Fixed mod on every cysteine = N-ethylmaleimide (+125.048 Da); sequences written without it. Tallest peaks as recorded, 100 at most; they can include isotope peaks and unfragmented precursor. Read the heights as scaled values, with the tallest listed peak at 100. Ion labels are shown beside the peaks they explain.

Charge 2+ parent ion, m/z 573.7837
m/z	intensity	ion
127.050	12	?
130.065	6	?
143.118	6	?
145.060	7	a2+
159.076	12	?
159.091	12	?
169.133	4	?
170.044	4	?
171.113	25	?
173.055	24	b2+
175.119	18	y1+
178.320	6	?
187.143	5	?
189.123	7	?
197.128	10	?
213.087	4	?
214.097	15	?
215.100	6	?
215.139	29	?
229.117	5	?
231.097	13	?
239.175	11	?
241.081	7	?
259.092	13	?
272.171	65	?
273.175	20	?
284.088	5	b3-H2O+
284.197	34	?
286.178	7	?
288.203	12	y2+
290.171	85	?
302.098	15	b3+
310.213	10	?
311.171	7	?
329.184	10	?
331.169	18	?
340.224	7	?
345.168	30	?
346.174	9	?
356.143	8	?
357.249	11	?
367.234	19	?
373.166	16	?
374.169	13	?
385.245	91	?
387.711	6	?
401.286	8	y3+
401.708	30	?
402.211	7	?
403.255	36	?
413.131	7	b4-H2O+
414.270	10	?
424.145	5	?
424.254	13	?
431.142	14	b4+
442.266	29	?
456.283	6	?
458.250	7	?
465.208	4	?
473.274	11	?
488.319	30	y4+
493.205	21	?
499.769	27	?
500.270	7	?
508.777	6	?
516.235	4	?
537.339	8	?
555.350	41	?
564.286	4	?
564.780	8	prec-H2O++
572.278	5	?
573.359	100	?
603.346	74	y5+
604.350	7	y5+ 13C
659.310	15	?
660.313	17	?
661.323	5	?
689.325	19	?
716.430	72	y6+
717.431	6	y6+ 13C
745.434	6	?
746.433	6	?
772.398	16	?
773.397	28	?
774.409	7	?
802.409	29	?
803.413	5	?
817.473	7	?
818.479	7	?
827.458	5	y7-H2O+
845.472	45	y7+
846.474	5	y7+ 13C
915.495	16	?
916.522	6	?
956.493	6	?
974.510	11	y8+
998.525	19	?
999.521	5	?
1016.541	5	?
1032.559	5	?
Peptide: GDEELDSLIR - very high, 99%
Chemical formula: C47H79N13O20
Calculated monoisotopic mass: 1145.5564 Da
Precursor error: -3.1 ppm
Share of listed intensity explained: 22%
Backbone bonds with an ion: 8 of 9
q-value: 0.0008
Organism: Rhodotorula toruloides

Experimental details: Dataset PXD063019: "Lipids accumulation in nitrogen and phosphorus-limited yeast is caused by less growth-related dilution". Organisms in this study: Yarrowia lipolytica and Rhodotorula toruloides. Recorded for this sample: strain: IFO0880; material: cells; method: label-free data-dependent acquisition, Orbitrap Fusion Lumos. Digestion protease: trypsin. Fragmentation | HCD.